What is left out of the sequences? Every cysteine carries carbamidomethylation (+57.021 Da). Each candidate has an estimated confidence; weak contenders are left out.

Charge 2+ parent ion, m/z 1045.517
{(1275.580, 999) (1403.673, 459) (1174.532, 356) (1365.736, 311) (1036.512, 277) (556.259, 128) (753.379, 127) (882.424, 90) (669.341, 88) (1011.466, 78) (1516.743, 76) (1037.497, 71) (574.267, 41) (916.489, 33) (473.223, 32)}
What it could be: {"LTEETLKTYEESYNLTR": 0.99}
Mods: none
Molecular formula: C91H144N22O34
Explained intensity: 88%
Cleavages seen: 8 of 16
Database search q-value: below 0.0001
From protein: Probable efflux pump outer membrane protein TtgC (ttgC, Q88N32)
Residues: 193-209
Taxon: Pseudomonas putida
Order taken from the database: L1-E4, S12-R17
Annotation:
m/z 753.38: y6
m/z 882.42: y7 +E
m/z 1011.47: y8 +E
m/z 1174.53: y9 +Y
m/z 1275.58: y10 +T
m/z 1403.67: y11 +K
m/z 1516.74: y12 +L
m/z 473.22: b4
m/z 574.27: b5 +T
m/z 916.49: b8 +LKT
m/z 556.26: b5-18
m/z 669.34: b6-18
m/z 1036.51: precursor-18(2+)

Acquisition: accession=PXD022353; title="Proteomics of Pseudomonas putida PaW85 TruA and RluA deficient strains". The analysed material came from Pseudomonas putida KT2440. Sample details: strain: PaW85 (KT2440 isogenic); material: whole cells; genotype: wild type; medium: M9 glucose + casamino acids; time: mid-log phase. Cleavage enzyme: trypsin. Instrument | LTQ Orbitrap XL.